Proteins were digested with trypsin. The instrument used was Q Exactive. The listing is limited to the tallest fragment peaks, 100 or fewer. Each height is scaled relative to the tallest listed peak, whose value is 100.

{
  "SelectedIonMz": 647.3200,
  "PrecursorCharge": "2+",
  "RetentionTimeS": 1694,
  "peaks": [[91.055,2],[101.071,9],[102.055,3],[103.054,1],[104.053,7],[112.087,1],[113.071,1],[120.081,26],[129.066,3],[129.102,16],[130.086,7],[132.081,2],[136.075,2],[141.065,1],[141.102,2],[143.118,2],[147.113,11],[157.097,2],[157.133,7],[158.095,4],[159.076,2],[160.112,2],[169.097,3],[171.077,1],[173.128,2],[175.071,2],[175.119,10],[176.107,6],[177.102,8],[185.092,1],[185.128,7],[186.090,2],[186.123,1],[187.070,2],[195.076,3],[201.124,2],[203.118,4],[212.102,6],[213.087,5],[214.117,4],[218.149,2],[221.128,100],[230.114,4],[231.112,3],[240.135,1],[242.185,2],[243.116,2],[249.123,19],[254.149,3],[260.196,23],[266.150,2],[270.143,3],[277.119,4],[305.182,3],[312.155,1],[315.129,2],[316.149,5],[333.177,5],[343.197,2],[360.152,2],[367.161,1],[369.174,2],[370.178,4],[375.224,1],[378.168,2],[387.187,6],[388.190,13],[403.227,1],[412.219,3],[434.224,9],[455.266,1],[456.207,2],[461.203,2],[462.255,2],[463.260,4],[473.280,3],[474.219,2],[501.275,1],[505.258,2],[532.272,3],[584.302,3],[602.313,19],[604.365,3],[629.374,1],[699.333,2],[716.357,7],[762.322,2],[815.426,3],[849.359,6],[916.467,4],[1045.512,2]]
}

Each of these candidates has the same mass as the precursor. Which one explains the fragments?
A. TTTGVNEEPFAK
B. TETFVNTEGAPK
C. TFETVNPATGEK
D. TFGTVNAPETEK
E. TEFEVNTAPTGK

C - TFETVNPATGEK.

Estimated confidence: very high
Annotated peaks: imm. E (102.055), imm. F (120.081), y1-H2O (129.102), y1-NH3 (130.086), int(TG-H2O) (141.065), int(PA-CO) (141.102), y1 (147.113), int(TG) (159.076), int(PA) (169.097), int(TV-CO) (173.128), int(VN-CO) (186.123), int(GE) (187.070), int(TV) (201.124), int(NP) (212.102), int(VN) (214.117), a2 (221.128), int(ATG) (230.114), b2-H2O (231.112), b2 (249.123), int(PAT) (270.143), int(FE) (277.119), y3-NH3 (316.149), y3 (333.177), b3-H2O (360.152), b3 (378.168), int(TVNP) (412.219), y4 (434.224), int(PATGE) (456.207), b4-H2O (461.203), y5 (505.258), y6-H2O (584.302), y6 (602.313), y7-NH3 (699.333), y7 (716.357), y8 (815.426), y9 (916.467), y10 (1045.512)